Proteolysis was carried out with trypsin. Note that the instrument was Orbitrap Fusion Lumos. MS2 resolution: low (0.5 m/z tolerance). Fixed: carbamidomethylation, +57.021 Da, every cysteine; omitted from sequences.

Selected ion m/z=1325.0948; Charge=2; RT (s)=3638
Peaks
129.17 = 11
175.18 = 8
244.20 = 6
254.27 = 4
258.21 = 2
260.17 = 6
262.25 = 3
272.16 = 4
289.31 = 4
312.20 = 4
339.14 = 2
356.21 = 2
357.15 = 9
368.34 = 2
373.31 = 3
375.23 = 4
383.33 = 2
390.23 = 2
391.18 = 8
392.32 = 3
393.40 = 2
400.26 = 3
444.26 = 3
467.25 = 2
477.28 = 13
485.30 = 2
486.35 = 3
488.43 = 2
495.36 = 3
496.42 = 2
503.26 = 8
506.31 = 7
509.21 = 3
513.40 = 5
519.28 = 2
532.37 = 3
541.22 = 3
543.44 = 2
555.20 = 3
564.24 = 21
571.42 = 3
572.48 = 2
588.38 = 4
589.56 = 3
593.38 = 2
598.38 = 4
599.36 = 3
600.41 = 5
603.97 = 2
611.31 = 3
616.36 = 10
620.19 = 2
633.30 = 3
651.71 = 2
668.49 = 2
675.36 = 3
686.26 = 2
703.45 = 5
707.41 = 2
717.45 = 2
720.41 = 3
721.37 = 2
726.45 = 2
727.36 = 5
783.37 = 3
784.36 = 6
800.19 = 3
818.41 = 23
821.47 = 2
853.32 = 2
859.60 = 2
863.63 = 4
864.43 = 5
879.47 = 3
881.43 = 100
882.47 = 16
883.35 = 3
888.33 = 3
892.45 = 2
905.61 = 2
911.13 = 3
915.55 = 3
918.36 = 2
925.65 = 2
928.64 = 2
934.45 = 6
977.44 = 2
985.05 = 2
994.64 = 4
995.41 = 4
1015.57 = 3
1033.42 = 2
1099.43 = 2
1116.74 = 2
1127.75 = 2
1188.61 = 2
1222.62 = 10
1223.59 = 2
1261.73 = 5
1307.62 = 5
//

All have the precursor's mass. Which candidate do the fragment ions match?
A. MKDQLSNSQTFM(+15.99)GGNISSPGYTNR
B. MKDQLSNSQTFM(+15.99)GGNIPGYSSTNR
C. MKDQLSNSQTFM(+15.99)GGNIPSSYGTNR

B, sequence MKDQLSNSQTFM(+15.99)GGNIPGYSSTNR.

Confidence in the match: 90%
Fragment annotation: 881.43: y8, 564.24: y5, 882.47: y8 isotope, 477.28: y4, 1222.62: y12, 616.36: b5, 357.15: b3-H2O, 503.26: b4, 175.18: y1, 260.17: b2, 784.36: y7, 727.36: y6, 703.45: b6, 994.64: y9, 375.23: b3, 588.38: a5, 272.16: y2-NH3, 289.31: y2, 598.38: b5-H2O, 1015.57: b9-NH3, 675.36: a6, 686.26: b6-NH3, 390.23: y3, 485.30: b4-H2O, 1223.59: y12 isotope